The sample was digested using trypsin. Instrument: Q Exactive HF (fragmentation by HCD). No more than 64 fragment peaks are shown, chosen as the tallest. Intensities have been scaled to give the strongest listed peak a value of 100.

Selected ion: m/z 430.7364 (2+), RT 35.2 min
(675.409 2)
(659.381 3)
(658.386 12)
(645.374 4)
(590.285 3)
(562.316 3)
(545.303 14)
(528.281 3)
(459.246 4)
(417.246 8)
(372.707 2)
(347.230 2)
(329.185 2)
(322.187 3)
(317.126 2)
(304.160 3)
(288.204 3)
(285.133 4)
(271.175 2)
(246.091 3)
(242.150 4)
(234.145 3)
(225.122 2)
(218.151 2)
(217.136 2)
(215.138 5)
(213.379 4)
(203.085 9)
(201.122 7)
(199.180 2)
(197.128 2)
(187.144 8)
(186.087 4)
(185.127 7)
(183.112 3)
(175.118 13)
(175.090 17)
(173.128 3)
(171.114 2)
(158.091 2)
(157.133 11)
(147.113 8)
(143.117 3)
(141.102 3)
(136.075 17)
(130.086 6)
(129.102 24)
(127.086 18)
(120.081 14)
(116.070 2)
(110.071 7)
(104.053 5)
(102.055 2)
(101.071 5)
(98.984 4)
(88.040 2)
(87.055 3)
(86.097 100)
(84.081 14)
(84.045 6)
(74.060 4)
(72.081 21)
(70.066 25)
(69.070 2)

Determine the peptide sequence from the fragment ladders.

Since the precursor at m/z 430.7364 has charge 2+, its neutral mass is 859.458 Da.

y fragments, read from the C-terminus, starting with one water and one proton (19.018):
y1 175.118: +156.100 = R
y2 304.160: +129.042 = E
y3 417.246: +113.086 = L/I
y4 545.303: +128.057 = Q
y5 658.386: +113.083 = L/I
Last y -> MH+ (whole peptide): 202.08 = a mass that would fit A + M, or C + V, or T + T

Reading, N- to C-terminus: <gap 202.08>LQLER (unresolved stretches are given as masses). Leu and Ile weigh the same, so both are written L.

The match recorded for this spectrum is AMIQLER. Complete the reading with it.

202.08: AM, 202.078 by calculation
Total: 859.459 Da calculated, 859.458 Da from the precursor.

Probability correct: 99%
Peak labels: immonium E-H2O 84.045, immonium L/I 86.097, immonium Q 101.071, immonium E 102.055, immonium M 104.053, y1-NH3 158.091, a2 175.090, y1 175.118, b2 203.085, y2 304.160, y3 417.246, y4-NH3 528.281, y4 545.303, y5 658.386